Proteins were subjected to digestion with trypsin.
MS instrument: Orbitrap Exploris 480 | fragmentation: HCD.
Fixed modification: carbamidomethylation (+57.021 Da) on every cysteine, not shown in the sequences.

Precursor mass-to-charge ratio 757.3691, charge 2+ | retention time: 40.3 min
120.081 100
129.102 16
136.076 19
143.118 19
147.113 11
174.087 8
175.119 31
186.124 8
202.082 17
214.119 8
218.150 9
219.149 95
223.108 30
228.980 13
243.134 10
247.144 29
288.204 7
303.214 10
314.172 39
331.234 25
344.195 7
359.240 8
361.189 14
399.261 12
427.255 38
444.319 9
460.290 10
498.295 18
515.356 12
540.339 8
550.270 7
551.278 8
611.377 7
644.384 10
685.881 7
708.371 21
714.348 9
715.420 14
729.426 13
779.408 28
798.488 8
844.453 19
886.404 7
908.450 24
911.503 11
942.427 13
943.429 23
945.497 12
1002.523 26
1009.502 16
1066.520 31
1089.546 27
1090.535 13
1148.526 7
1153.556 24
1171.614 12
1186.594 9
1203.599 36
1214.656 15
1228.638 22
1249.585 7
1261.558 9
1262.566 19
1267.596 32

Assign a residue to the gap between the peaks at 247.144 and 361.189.
The interval measures 114.045 and matches asparagine (N), residue mass 114.043.

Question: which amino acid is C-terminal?
The residue is arginine (R).

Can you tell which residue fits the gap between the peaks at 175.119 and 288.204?
The gap is 113.085, which matches leucine or isoleucine (L/I), residue mass 113.084.

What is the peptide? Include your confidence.
- FVNSGTEATM(ox)TALR [99%]

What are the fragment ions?
F immonium at 120.081 | a2 at 219.149 | y12-CH4SO at 1203.599 | y12 at 1267.596 | y10 at 1066.520 | y1 at 175.119 | b2 at 247.144 | y7 at 779.408 | y10-CH4SO at 1002.523 | y8 at 908.450 | y11 at 1153.556 | y6 at 708.371 | y8-CH4SO at 844.453 | int(NS) at 202.082 | y9 at 1009.502 | b3 at 361.189 | y9-CH4SO at 945.497 | y4 at 460.290 | int(NS-CO) at 174.087 | int(VN) at 214.119 | int(VN-CO) at 186.124 | y3 at 359.240 | y2 at 288.204 | y12-H2O at 1249.585

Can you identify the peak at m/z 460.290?
The peak at m/z 460.290 belongs to y4, i.e. the last 4 residues (TALR), charge 1+.

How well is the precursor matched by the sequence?
Error -0.4 ppm vs. calculated m/z 757.3694.